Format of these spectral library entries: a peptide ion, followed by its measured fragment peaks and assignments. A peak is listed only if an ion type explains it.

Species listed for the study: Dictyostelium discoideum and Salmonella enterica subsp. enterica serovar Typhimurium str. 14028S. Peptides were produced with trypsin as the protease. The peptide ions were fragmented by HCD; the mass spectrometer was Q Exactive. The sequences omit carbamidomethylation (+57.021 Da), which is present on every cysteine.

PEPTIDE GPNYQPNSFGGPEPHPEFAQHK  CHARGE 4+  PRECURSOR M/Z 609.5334
[110.071, 29] = imm H
[120.081, 100] = imm F
[127.086, 22] = a(2)
[129.102, 26] = y(1)-H2O
[130.086, 9] = y(1)-NH3
[136.075, 24] = imm Y
[147.112, 22] = y(1)
[155.081, 11] = b(2)
[199.107, 7] = internal-PE-CO
[212.102, 29] = internal-PN
[227.102, 14] = internal-PE
[235.119, 32] = internal-PH
[266.160, 8] = y(2)-H2O
[269.124, 12] = b(3)
[284.171, 13] = y(2)
[299.134, 11] = internal-PNS
[404.192, 11] = a(4)
[428.716, 7] = y(7)^2
[432.185, 11] = b(4)
[439.548, 10] = y(11)^3
[543.217, 17] = b(5)-NH3
[545.773, 25] = y(9)^2
[560.242, 18] = b(5)
[630.333, 8] = y(5)
[658.819, 11] = y(11)^2
[687.326, 12] = y(12)^2
[706.841, 11] = y(13)-H2O^2
[707.333, 7] = y(13)-NH3^2
[710.320, 7] = internal-PEFAQH
[715.840, 53] = y(13)^2
[789.377, 13] = y(14)^2
[832.894, 12] = y(15)^2
[856.429, 39] = y(7)
[858.380, 7] = b(8)
[1090.533, 15] = y(9)
Reliability: almost certain

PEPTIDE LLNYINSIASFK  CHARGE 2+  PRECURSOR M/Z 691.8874
[120.081, 12] = imm F
[129.102, 7] = y(1)-H2O
[130.086, 5] = y(1)-NH3
[136.075, 12] = imm Y
[147.112, 13] = y(1)
[183.112, 3] = internal-SI-H2O
[199.180, 100] = a(2)
[201.123, 3] = internal-SI
[202.082, 4] = internal-NS
[227.175, 40] = b(2)
[228.133, 13] = internal-LN
[250.118, 33] = internal-NY-CO
[277.153, 3] = y(2)-NH3
[278.113, 16] = internal-NY
[294.180, 11] = y(2)
[297.155, 3] = internal-INS-H2O
[315.165, 8] = internal-INS
[341.217, 28] = b(3)
[363.201, 3] = y(3)-H2O
[381.212, 17] = y(3)
[386.201, 5] = internal-NSIA
[391.197, 17] = internal-LNY
[452.249, 26] = y(4)
[476.283, 9] = a(4)
[487.251, 3] = b(4)-NH3
[504.283, 5] = b(4)
[565.334, 8] = y(5)
[652.365, 13] = y(6)
[749.376, 5] = y(7)-NH3
[766.407, 45] = y(7)
[862.472, 3] = y(8)-NH3
[879.491, 41] = y(8)
[1042.554, 22] = y(9)
[1156.598, 35] = y(10)
[1269.673, 5] = y(11)
Reliability: almost certain

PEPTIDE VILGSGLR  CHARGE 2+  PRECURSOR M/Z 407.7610
[112.087, 3] = imm R-NH3
[143.118, 10] = internal-LG-CO
[158.092, 4] = y(1)-NH3
[171.112, 3] = internal-LG
[175.119, 21] = y(1)
[185.165, 75] = a(2)
[199.180, 8] = internal-IL-CO
[213.159, 27] = b(2)
[227.175, 2] = internal-IL
[258.145, 1] = internal-LGS
[271.177, 2] = y(2)-NH3
[288.202, 2] = y(2)
[315.165, 2] = internal-LGSG
[328.197, 2] = y(3)-NH3
[345.224, 2] = y(3)
[415.228, 2] = y(4)-NH3
[432.254, 5] = y(4)
[472.252, 2] = y(5)-NH3
[489.277, 35] = y(5)
[584.349, 2] = y(6)-H2O
[585.336, 4] = y(6)-NH3
[602.361, 100] = y(6)
[715.443, 7] = y(7)
Reliability: almost certain

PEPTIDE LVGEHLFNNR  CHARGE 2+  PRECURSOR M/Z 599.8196
[102.055, 31] = imm E
[110.071, 46] = imm H
[120.081, 30] = imm F
[175.119, 31] = y(1)
[185.164, 97] = a(2)
[213.160, 27] = b(2)
[270.181, 16] = b(3)
[324.130, 27] = internal-GEH
[400.710, 79] = y(6)^2
[403.204, 14] = y(3)
[437.212, 14] = internal-GEHL
[493.743, 84] = y(8)^2
[534.269, 23] = y(9)-H2O^2
[543.276, 54] = y(9)^2
[550.273, 90] = y(4)
[663.357, 83] = y(5)
[800.411, 55] = y(6)
[986.477, 100] = y(8)
Reliability: almost certain

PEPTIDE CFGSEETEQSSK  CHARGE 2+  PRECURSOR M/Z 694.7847
[120.081, 7] = imm F
[129.102, 5] = y(1)-H2O
[130.086, 4] = y(1)-NH3
[133.043, 15] = a(1)
[145.060, 1] = internal-GS
[147.112, 4] = y(1)
[234.145, 6] = y(2)
[280.111, 100] = a(2)
[308.104, 17] = b(2)
[321.176, 12] = y(3)
[365.127, 15] = b(3)
[431.223, 3] = y(4)-H2O
[432.207, 4] = y(4)-NH3
[449.234, 11] = y(4)
[563.194, 1] = b(5)-H2O
[578.276, 7] = y(5)
[679.327, 12] = y(6)
[685.779, 7] = p-H2O^2
[790.352, 2] = y(7)-H2O
[791.343, 1] = y(7)-NH3
[808.363, 11] = y(7)
[937.409, 11] = y(8)
[1024.446, 12] = y(9)
[1063.443, 8] = y(10)-H2O
[1081.462, 56] = y(10)
Reliability: almost certain

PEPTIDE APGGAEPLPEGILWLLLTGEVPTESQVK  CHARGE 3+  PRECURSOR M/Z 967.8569
[159.091, 100] = imm W
[215.139, 4] = internal-LT
[227.174, 4] = internal-IL
[272.174, 6] = internal-LW-CO
[283.138, 4] = b(4)
[300.168, 14] = internal-LW
[412.183, 4] = internal-PGGAE
[461.270, 16] = y(4)
[483.219, 12] = b(6)
[543.234, 4] = internal-PTESQ
[590.317, 4] = y(5)
[693.350, 15] = b(8)
[788.412, 75] = y(7)
[887.478, 17] = y(8)
[976.453, 12] = b(11)
[1016.509, 7] = y(9)
[1073.550, 38] = y(10)
[1089.551, 29] = b(12)
[1174.592, 26] = y(11)
[1202.638, 58] = b(13)
[1287.668, 11] = y(12)
[1388.709, 15] = b(14)
Reliability: almost certain